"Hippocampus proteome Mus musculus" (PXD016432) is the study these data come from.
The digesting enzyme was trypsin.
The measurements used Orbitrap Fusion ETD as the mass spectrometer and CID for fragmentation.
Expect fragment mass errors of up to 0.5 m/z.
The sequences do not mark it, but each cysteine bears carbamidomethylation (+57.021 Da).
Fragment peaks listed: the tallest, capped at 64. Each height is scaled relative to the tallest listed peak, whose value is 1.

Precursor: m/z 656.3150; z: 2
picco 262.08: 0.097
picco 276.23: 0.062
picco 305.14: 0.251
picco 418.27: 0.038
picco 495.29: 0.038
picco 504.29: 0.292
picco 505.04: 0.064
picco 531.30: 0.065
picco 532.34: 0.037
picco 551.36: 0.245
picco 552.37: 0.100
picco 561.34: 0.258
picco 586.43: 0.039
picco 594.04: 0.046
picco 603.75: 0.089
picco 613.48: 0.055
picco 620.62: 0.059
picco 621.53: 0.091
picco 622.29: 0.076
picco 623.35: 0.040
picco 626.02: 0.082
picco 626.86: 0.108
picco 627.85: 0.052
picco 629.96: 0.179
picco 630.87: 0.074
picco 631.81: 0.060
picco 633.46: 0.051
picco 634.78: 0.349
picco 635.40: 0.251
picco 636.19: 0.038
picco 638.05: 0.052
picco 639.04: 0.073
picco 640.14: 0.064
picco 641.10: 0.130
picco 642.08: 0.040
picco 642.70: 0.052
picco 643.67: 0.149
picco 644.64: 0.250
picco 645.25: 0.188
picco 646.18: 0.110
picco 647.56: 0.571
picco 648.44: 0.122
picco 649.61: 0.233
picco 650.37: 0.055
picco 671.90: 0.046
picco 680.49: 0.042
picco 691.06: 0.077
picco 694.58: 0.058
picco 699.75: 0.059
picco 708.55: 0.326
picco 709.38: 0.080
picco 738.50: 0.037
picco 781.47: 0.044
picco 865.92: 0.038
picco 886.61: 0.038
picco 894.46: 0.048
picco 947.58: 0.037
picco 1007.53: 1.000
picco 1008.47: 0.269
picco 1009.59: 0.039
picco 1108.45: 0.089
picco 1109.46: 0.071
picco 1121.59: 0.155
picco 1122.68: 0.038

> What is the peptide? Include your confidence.
[+43.0058]-FNPETDFLTGK
Chance of being right: 90%

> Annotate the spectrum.
y4 418.27 | y6 680.49 | y7 781.47 | y9 1007.53 | y9++ 504.29 | y10 1121.59 | y10++ 561.34 | b4 531.30 | b7 894.46 | b9 1108.45 | b2 or y3 305.14 | prec-H2O++ 647.56 | y9 M+1 1008.47 | b9 M+1 1109.46 | y10 M+1 1122.68

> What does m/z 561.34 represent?
m/z 561.34 is identified as y10++, representing the last 10 residues (NPETDFLTGK), charge 2+.

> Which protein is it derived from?
Aconitate hydratase, mitochondrial (Aco2, Q99KI0), residues 507 to 517.